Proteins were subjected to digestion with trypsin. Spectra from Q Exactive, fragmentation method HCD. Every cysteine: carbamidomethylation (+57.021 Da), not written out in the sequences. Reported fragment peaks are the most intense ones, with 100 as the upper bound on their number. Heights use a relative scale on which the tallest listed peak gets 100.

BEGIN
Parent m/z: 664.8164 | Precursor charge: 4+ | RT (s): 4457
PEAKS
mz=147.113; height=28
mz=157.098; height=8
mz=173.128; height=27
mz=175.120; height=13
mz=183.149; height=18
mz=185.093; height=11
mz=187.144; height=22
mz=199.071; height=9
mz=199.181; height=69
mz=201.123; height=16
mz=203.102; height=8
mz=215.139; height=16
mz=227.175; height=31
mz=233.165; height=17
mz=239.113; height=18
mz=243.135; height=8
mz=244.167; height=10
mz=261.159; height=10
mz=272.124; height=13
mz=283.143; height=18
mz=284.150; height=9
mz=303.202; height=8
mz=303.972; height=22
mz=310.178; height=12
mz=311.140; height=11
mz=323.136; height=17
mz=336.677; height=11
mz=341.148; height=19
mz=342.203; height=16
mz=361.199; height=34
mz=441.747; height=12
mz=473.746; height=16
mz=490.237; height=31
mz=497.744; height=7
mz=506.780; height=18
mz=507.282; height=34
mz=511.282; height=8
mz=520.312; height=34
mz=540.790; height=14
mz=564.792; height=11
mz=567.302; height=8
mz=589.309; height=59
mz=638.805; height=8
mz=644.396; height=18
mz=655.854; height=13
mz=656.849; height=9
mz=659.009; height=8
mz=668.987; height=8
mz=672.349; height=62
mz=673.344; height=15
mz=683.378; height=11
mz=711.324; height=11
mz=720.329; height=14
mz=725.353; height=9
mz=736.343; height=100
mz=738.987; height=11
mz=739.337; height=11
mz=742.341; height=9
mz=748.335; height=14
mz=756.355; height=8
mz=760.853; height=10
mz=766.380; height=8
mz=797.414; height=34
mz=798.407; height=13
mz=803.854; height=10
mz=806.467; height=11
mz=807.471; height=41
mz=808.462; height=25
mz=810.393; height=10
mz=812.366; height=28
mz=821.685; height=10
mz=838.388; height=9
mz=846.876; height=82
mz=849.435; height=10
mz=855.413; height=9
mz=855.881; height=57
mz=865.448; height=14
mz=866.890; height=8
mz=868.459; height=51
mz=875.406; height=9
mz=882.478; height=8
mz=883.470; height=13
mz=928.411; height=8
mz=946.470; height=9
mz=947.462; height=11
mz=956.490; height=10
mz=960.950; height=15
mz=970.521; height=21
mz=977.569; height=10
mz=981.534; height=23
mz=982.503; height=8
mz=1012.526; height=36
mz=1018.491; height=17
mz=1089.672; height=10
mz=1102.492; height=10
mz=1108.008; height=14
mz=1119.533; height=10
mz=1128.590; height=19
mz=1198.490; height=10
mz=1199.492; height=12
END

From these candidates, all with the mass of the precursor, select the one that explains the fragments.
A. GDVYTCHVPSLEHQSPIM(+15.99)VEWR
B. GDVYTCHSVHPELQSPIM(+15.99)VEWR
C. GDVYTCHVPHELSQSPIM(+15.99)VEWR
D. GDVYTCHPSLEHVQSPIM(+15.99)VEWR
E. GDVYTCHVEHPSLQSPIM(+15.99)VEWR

E, i.e. GDVYTCHVEHPSLQSPIM(+15.99)VEWR. Tally of matched b and y ions: 13 for A, 13 for B, 13 for C, 13 for D and 15 for E.

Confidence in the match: highly likely
Ion assignments:
* 175.120 = y1
* 361.199 = y2
* 490.237 = y3
* 589.309 = y4
* 736.343 = y5
* 849.435 = y6
* 946.470 = y7
* 473.746 = y7²⁺
* 798.407 = y13²⁺
* 272.124 = b3
* 1198.490 = b10
* 748.335 = b13²⁺
* 812.366 = b14²⁺
* 855.881 = b15²⁺
* 960.950 = b17²⁺
* 882.478 = y7-CH4SO
* 441.747 = y7-CH4SO²⁺
* 672.349 = y11-H2O²⁺
* 739.337 = b13-H2O²⁺
* 803.854 = b14-NH3²⁺
* 846.876 = b15-H2O²⁺
* 1199.492 = b10 iso1